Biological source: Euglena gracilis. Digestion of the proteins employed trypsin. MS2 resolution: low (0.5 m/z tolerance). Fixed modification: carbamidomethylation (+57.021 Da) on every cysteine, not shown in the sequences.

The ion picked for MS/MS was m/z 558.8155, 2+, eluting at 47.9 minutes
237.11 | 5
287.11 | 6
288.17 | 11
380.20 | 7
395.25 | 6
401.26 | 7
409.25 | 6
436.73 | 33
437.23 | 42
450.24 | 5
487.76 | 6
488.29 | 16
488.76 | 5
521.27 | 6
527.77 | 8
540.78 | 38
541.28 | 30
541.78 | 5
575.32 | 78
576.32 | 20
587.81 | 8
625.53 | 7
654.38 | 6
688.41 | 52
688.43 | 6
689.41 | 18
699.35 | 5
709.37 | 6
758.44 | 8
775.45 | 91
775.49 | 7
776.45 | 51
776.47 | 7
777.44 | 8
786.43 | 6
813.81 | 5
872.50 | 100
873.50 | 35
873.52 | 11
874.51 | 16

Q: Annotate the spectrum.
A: y2 288.17, y4 488.29, y5 575.32, y6 688.41, y7 775.45, y8 872.50, y8++ 437.23, y7-NH3 758.44, y5 13C 576.32, y8 13C 873.50

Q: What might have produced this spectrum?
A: [+42.0106]-TTPSLSSILR
Posterior probability: 0.99

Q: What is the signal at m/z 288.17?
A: m/z 288.17, ion y2, the last 2 residues (LR), charge 1+.

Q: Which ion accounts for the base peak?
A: The m/z 872.50 peak is y8, meaning the last 8 residues (PSLSSILR), charge 1+.